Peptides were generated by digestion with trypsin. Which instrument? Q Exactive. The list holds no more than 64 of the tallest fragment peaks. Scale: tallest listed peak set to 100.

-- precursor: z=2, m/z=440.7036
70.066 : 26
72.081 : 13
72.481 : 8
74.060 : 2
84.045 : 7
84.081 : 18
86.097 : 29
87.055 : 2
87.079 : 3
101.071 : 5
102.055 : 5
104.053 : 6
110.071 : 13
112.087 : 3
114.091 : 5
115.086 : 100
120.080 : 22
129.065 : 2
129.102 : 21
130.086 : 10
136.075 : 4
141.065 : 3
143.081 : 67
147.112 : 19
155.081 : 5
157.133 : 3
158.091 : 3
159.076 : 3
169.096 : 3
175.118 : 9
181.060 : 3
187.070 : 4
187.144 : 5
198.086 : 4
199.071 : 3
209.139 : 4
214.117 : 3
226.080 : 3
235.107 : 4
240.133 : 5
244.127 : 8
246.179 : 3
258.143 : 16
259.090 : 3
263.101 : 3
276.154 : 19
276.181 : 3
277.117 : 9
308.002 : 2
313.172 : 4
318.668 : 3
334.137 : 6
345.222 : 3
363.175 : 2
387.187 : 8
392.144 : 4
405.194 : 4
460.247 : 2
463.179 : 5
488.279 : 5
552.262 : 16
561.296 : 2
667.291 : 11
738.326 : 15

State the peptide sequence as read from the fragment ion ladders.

The precursor ion at m/z 440.7036 carries charge 2+, so its neutral mass is 879.393 Da.

Take water plus a proton (19.018) as the start and read the y series from the C-terminus:
y1 147.112: +128.094 = K
y2 276.154: +129.042 = E
y3 405.194: +129.040 = E
y4 552.262: +147.068 = F
y5 667.291: +115.029 = D
y6 738.326: +71.035 = A
Remaining mass between the last y ion and MH+: 142.07 = possibly A + A

The b ladder begins at 1.007 (a proton) and is read from the N-terminus:
b2 143.081: +142.074 = possibly A + A
b3 214.117: +71.036 = A

These steps get as far as {142.074}ADFEEK, leaving the gaps open.

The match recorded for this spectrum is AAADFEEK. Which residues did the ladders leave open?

AA accounts for the 142.074 gap (calc. 142.074).
Whole peptide: calculated 879.397 Da, measured 879.393.

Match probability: 0.99
Labelled peaks:
147.112 y1+
276.154 y2+
405.194 y3+
552.262 y4+
667.291 y5+
738.326 y6+
143.081 b2+
214.117 b3+
129.102 y1-H2O+
130.086 y1-NH3+
258.143 y2-H2O+
387.187 y3-H2O+
115.086 a2+
159.076 internal AD-CO
187.070 internal AD
235.107 internal DF-CO
259.090 internal EE
263.101 internal DF
277.117 internal FE
334.137 internal ADF
392.144 internal DFE
463.179 internal ADFE
84.045 imm E-H2O
84.081 imm K-NH3
102.055 imm E
120.080 imm F